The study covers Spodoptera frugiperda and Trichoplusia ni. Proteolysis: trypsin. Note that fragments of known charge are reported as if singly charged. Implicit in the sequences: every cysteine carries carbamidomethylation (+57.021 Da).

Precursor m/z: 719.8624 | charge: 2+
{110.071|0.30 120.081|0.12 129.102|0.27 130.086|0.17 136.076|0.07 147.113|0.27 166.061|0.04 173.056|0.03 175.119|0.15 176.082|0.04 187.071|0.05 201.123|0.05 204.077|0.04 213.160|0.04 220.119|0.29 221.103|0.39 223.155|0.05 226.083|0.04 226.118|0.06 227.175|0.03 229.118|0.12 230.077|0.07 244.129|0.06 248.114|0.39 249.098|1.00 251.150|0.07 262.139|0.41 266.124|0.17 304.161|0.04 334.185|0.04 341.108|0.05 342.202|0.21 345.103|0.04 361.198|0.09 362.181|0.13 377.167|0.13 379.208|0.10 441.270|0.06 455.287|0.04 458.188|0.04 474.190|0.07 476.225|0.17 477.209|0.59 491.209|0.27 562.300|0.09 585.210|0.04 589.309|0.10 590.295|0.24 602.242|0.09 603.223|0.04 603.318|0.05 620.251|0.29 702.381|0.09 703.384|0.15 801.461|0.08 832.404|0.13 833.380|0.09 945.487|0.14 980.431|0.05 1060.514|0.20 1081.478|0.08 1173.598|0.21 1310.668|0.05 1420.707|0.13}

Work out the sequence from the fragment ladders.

Precursor m/z 719.8624 at 2+ works out to 1437.710 Da neutral mass.

y ladder (C-terminus first), start = water + proton (19.018):
y1 147.113: +128.095 = K
y2 262.139: +115.026 = D
y3 377.167: +115.028 = D
y4 491.209: +114.042 = N
y5 620.251: +129.042 = E
y7 832.404: +212.153 = a gap consistent with L/I + V
y8 945.487: +113.083 = L/I
y9 1060.514: +115.027 = D
y10 1173.598: +113.084 = L/I
y11 1310.668: +137.070 = H
Last y -> MH+ (whole peptide): 128.05 = Q

The b ions, taken from the N-terminus, build up from a proton (1.007):
b2 266.124: +265.117 = a gap consistent with H + Q
b3 379.208: +113.084 = L/I

These singly charged ions give only part of the sequence: QHLDL(212.153 Da)ENDDK. L = Leu or Ile.

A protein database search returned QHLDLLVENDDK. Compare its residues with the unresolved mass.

212.153 = LV (calculated 212.152)
Calculated mass 1437.710 Da; observed 1437.710 Da.

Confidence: very high, 99%
Marked peaks: 110.071 imm H; 129.102 y1-H2O; 130.086 y1-NH3; 147.113 y1; 201.123 LD-CO internal; 213.160 LV internal; 223.155 HL-CO internal; 227.175 LL internal; 229.118 LD internal; 230.077 ND internal; 244.129 y2-H2O; 248.114 b2-H2O; 249.098 b2-NH3; 251.150 HL internal; 262.139 y2; 266.124 b2; 342.202 LDL internal; 345.103 NDD internal; 361.198 b3-H2O; 362.181 b3-NH3; 377.167 y3; 379.208 b3; 441.270 DLLV internal; 455.287 LDLL internal; 458.188 VEND internal; 476.225 b4-H2O; 477.209 b4-NH3; 491.209 y4; 589.309 b5-H2O; 590.295 b5-NH3; 602.242 y5-H2O; 603.223 y5-NH3; 620.251 y5; 801.461 b7-H2O; 832.404 y7; 945.487 y8; 1060.514 y9; 1173.598 y10; 1310.668 y11